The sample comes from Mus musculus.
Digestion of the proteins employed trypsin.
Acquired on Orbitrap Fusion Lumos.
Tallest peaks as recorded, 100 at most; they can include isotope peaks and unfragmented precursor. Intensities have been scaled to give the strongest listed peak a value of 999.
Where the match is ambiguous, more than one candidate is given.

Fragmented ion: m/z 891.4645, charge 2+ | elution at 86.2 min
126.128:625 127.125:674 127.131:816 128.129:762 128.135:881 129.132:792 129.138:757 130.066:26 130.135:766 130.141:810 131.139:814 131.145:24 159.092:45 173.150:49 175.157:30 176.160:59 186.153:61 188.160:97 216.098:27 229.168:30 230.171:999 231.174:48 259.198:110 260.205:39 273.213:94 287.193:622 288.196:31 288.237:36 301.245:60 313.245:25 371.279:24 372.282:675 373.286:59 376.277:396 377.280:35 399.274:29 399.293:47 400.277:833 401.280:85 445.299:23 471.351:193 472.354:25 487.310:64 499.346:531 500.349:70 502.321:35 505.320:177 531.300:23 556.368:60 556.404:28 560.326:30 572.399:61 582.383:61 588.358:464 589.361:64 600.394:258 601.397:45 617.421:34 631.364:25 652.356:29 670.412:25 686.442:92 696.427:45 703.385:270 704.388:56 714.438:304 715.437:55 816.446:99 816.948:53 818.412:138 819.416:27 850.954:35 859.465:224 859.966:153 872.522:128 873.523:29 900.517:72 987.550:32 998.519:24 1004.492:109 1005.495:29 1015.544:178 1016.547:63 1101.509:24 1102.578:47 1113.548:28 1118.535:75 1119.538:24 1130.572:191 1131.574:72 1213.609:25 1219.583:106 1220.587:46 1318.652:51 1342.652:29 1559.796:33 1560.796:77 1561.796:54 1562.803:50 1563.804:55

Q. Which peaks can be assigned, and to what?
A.
ion	m/z
y1+	376.277
y2+	505.320
y3+	652.356
b1+	287.193
b2+	400.277
b3+	499.346
b4+	600.394
b5+	714.438
b6+	900.517
b7+	1015.544
b8+	1130.572
y2-H2O+	487.310
y3-CH4SO+	588.358
y4-CH4SO+	703.385
y5-CH4SO+	818.412
y6-CH4SO+	1004.492
y7-CH4SO+	1118.535
y8-CH4SO+	1219.583
y9-CH4SO+	1318.652
b4-H2O+	582.383
b5-H2O+	696.427
b7-NH3+	998.519
b8-NH3+	1113.548
b9-CH4SO+	1213.609
b10-CH4SO+	1342.652
a1+	259.198
a2+	372.282
a3+	471.351
a4+	572.399
a5+	686.442
a6+	872.522
a7+	987.550
a8+	1102.578
p-CH4SO++	859.465
internal TN	216.098
immonium W	159.092
whole tag	230.171
tag reporter	126.128
tag reporter	127.125
tag reporter	127.131
tag reporter	128.129
tag reporter	128.135
tag reporter	129.132
tag reporter	129.138
tag reporter	130.135
tag reporter	130.141
tag reporter	131.139
tag reporter	131.145
whole tag M+1	231.174
b1+ M+1	288.196
a2+ M+1	373.286
y1+ M+1	377.280
b2+ M+1	401.280
a3+ M+1	472.354
b3+ M+1	500.349
y3-CH4SO+ M+1	589.361
b4+ M+1	601.397
y4-CH4SO+ M+1	704.388
b5+ M+1	715.437
y5-CH4SO+ M+1	819.416
p-CH4SO++ M+1	859.966
a6+ M+1	873.523
y6-CH4SO+ M+1	1005.495
b7+ M+1	1016.547
y7-CH4SO+ M+1	1119.538
b8+ M+1	1131.574
y8-CH4SO+ M+1	1220.587

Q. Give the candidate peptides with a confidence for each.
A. {"(tmt)-GIVTNWDDM(ox)EK(tmt)": 0.99}

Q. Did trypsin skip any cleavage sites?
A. No.

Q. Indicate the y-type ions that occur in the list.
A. y1, y2 and y3.

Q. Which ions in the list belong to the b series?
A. b1, b2, b3, b4, b5, b6, b7 and b8.